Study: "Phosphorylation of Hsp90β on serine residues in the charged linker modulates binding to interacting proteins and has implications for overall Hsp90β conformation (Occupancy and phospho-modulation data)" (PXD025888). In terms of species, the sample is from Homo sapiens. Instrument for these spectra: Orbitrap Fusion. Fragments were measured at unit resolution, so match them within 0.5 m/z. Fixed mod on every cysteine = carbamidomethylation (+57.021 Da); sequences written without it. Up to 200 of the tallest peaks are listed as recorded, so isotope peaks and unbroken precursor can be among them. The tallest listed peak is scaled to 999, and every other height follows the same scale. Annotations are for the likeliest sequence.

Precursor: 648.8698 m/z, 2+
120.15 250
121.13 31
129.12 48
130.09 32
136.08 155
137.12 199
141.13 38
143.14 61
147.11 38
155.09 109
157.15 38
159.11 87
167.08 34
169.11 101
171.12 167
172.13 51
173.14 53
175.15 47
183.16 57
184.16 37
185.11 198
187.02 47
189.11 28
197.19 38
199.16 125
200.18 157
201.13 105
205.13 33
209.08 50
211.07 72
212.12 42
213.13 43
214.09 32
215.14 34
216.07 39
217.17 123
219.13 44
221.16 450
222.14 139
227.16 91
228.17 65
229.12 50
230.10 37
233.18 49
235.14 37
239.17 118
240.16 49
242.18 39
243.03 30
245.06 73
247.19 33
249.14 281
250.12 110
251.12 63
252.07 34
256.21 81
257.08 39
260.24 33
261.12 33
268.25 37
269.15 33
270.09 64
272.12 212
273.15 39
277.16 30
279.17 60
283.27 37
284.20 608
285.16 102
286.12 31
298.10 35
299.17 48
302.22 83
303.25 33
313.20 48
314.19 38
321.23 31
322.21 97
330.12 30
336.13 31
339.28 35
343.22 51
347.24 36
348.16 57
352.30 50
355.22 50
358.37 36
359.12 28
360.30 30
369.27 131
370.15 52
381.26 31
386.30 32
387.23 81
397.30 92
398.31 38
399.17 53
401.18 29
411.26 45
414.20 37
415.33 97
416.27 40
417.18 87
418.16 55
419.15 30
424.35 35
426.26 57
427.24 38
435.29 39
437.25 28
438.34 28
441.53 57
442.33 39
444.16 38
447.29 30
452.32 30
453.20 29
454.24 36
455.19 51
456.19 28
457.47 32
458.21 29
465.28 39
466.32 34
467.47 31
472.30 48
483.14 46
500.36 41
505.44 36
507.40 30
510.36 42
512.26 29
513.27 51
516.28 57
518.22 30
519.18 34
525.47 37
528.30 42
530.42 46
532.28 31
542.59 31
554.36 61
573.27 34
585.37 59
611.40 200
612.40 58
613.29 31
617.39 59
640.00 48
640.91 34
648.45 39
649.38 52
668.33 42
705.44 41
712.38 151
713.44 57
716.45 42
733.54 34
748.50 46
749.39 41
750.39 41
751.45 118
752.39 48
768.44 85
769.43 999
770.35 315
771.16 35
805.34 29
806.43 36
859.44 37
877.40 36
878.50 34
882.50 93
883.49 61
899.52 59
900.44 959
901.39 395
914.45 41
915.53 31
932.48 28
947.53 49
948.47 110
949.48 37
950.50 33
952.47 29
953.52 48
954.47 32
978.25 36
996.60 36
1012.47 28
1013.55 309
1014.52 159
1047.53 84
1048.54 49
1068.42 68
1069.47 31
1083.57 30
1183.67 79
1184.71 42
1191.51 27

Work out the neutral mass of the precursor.
A neutral mass of 1295.725 Da follows from (m/z − 1.00728) × 2.

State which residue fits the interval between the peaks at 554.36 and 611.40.
The gap comes to 57.04. The residue that fits is glycine (G), residue mass 57.02.

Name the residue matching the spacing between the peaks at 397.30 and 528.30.
It works out to 131.00, which fits methionine (M) (residue mass 131.04).

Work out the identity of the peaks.
y1 +R[Label:13C(6)15N(4)] (185.11), y3 +GL (355.22), y5 +AQ (554.36), y6 +G (611.40), y7 +T (712.38), y8 +G (769.43), y9 +M (900.44), y10 +L (1013.55), y12 +GL (1183.67), b2 +LG (171.12), b3 +L (284.20), b4 +L (397.30), b5 +M (528.30), b6 +G (585.37), y8-H2O (751.45), y9-H2O (882.50), b5-H2O (510.36), a2 (143.14), a3 (256.21), a4 (369.27), a5 (500.36), y6 isotope (612.40), y7 isotope (713.44), y8 isotope (770.35), y9 isotope (901.39), y10 isotope (1014.52), y12 isotope (1184.71)

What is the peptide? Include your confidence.
LGLLMGTGAQGLR[Label:13C(6)15N(4)], probability 99%

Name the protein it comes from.
Anaphase-promoting complex subunit 2 (ANAPC2, Q9UJX6), residues 138 to 150.